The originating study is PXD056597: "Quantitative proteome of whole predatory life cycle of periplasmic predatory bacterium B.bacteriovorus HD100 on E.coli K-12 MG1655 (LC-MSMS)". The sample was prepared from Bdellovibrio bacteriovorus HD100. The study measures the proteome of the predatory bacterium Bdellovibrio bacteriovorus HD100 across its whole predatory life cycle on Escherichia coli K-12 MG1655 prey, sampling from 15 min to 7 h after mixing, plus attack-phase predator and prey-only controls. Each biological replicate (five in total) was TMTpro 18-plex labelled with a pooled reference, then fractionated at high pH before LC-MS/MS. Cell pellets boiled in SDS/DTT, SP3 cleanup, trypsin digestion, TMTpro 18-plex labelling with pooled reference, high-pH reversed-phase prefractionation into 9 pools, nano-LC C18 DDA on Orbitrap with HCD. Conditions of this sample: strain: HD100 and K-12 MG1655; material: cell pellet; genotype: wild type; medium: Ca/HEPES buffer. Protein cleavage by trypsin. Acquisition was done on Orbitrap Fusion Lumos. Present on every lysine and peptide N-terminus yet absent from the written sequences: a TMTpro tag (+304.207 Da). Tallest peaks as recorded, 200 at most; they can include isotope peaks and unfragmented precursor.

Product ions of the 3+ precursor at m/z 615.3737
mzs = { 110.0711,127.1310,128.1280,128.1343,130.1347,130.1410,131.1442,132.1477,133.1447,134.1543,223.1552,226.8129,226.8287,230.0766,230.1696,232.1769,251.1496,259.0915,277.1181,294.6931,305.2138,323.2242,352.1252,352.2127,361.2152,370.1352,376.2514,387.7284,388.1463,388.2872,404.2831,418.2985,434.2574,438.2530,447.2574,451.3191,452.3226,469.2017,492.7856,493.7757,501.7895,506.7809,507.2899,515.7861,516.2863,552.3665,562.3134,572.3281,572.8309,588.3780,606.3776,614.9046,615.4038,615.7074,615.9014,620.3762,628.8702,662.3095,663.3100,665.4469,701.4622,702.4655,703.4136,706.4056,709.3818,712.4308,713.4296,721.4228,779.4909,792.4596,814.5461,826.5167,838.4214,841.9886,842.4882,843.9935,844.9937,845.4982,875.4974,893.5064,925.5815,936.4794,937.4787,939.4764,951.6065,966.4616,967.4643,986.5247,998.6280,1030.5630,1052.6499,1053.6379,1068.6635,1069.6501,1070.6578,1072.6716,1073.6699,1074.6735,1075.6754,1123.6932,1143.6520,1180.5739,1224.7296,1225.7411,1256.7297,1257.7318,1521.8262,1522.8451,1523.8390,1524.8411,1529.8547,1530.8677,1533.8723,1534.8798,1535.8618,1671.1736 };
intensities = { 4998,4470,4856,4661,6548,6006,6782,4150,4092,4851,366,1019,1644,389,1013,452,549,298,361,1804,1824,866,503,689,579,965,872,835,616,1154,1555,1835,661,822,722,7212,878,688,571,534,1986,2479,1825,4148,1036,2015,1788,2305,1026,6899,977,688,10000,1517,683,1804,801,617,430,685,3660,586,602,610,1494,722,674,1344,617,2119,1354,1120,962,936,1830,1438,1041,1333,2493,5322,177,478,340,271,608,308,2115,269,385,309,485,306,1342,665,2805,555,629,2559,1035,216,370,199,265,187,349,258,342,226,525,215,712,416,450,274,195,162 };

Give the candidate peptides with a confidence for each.
AMITATHLLHK (prob. 99%)

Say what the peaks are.
y1 +K at 451.3191; y2 +H at 588.3780; y2^2 at 294.6931; y3 +L at 701.4622; y4 +L at 814.5461; y5 +H at 951.6065; y6 +T at 1052.6499; y7 +A at 1123.6932; y8 +T at 1224.7296; b1 +A at 376.2514; b2 +M at 507.2899; b3 +I at 620.3762; b4 +T at 721.4228; b5 +A at 792.4596; b6 +T at 893.5064; b7 +H at 1030.5630; b7^2 at 515.7861; b8 +L at 1143.6520; b8^2 at 572.3281; b9 +L at 1256.7297; b9^2 at 628.8702; b4-18 at 703.4136; b6-18 at 875.4974; b7-18^2 at 506.7809; int HL-28 at 223.1552; int HL at 251.1496; imm H at 110.0711; tag ion at 305.2138; tag reporter at 127.1310; tag reporter at 128.1280; tag reporter at 128.1343; tag reporter at 130.1347; tag reporter at 130.1410; tag reporter at 131.1442; tag reporter at 132.1477; tag reporter at 133.1447; tag reporter at 134.1543; y1+i at 452.3226; b7^2+i at 516.2863; b8^2+i at 572.8309; y3+i at 702.4655; y8+i at 1225.7411; b9+i at 1257.7318

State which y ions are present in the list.
y1, y2, y3, y4, y5, y6, y7 and y8.

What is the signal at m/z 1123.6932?
m/z 1123.6932 represents y7, namely the last 7 residues (ATHLLHK), charge 1+.